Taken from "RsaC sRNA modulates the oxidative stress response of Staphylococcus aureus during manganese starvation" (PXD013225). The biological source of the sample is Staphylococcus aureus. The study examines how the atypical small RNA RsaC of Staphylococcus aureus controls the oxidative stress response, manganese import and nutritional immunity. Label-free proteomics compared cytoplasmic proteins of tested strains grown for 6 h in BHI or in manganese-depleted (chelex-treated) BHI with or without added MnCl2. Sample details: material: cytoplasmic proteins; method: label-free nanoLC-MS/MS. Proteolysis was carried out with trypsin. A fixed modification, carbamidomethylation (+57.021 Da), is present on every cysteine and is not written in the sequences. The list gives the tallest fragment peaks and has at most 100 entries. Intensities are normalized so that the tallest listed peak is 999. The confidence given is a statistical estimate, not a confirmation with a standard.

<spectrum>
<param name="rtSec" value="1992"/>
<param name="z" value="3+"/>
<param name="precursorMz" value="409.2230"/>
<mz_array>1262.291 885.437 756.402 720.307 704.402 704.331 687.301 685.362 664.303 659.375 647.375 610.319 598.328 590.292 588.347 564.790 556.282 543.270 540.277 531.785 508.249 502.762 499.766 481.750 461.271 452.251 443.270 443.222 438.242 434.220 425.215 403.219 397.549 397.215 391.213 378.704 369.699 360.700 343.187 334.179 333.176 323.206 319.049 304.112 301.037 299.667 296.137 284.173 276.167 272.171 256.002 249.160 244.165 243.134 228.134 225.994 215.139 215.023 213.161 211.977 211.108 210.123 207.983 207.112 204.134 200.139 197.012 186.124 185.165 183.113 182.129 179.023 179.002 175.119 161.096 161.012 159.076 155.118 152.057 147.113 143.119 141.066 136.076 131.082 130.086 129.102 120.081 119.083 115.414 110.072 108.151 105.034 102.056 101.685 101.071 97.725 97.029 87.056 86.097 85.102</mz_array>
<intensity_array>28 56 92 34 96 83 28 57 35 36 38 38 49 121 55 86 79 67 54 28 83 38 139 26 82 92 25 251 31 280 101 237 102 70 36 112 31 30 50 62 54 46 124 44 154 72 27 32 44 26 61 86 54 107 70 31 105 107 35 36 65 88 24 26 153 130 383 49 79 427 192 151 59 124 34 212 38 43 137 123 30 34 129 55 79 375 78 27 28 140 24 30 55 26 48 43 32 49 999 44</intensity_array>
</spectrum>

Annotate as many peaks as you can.
86.097 immonium L/I, 129.102 y1-H2O, 434.220 y8-H2O²⁺, 443.222 y8²⁺, 403.219 precursor-H2O³⁺, 204.134 y2, 110.072 immonium H, 499.766 y9²⁺, 200.139 a2, 147.113 y1, 378.704 y7²⁺, 243.134 internal-IE, 215.139 internal-IE-CO, 452.251 b4-H2O, 756.402 y7, 210.123 b2-H2O, 461.271 y4, 130.086 y1-NH3, 185.165 internal-VI-CO, 299.667 y5²⁺, 228.134 b2, 211.108 b2-NH3, 334.179 y6-H2O²⁺, 685.362 y6, 885.437 y8, 102.056 immonium E, 131.082 internal-AS-CO, 333.176 y3, 540.277 b10²⁺, 343.187 y6²⁺, 186.124 y2-H2O, 598.328 y5, 101.071 a1, 323.206 b3-H2O, 610.319 b6-H2O, 159.076 internal-AS, 502.762 b9-H2O²⁺, 213.161 internal-VI, 141.066 internal-AS-H2O, 369.699 y7-H2O²⁺, 438.242 b8-H2O²⁺, 296.137 internal-ASH

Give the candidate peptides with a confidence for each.
QVIEASHKEGK
Confidence: 0.99

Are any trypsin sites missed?
Yes, 1: after K8.